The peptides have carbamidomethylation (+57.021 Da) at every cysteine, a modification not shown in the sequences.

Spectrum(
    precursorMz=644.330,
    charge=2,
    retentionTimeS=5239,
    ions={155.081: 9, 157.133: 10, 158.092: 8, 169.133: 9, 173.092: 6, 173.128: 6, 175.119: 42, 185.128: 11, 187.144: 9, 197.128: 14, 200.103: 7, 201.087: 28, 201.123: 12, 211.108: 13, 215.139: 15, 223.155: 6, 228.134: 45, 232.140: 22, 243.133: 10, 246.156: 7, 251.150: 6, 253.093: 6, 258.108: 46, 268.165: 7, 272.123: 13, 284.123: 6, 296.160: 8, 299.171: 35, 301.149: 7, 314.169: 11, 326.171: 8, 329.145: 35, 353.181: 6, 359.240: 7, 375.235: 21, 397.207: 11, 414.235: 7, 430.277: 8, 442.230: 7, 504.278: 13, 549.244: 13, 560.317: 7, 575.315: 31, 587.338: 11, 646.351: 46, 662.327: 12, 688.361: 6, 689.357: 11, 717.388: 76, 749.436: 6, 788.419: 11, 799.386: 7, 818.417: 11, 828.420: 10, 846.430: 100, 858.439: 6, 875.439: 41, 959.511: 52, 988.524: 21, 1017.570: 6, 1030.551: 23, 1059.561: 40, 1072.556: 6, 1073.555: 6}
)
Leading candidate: GAEALEAAAESIR (99%)
Formula: C53H90N16O21; Calculated monoisotopic mass: 1286.6466 Da; Intensity explained: 59%; Measured neutral mass: 1286.645 Da; Residues whose order the peaks leave open: G1-E3, S11-I12
Labelled peaks: 846.430 [y8], 717.388 [y7], 959.511 [y9], 646.351 [y6], 258.108 [b3], 175.119 [y1], 329.145 [b4], 575.315 [y5], 201.087 [int AE], 1030.551 [y10], 375.235 [y3], 215.139 [int LE-CO], 504.278 [y4], 272.123 [int AEA], 201.123 [int SI], 314.169 [int EAL], 185.128 [int AL], 828.420 [y8-H2O], 157.133 [int AL-CO], 243.133 [int LE], 158.092 [y1-NH3], 296.160 [int EAL-H2O], 442.230 [b5], 414.235 [a5], 301.149 [a4], 173.128 [int SI-CO], 173.092 [int AE-CO]
Likely also present: VQALGGAMEAALR (2+, m/z 643.85): 228.134 [b2], 299.171 [b3], 359.240 [y3], 430.277 [y4], 818.417 [y8], 875.439 [y9], 988.524 [y10], 1059.561 [y11]

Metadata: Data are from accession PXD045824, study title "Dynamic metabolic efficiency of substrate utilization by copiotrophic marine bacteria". The study covers Alteromonas macleodii and Ruegeria pomeroyi DSS-3. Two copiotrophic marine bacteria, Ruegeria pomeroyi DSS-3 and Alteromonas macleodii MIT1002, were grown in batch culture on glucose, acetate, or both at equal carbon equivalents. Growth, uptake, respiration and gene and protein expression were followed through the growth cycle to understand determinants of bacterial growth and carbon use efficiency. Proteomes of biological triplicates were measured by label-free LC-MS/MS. Sample conditions: strain: DSS-3; material: cells; medium: glucose + acetate. Protease for the digest: trypsin. The experiment used Orbitrap Fusion as its mass spectrometer.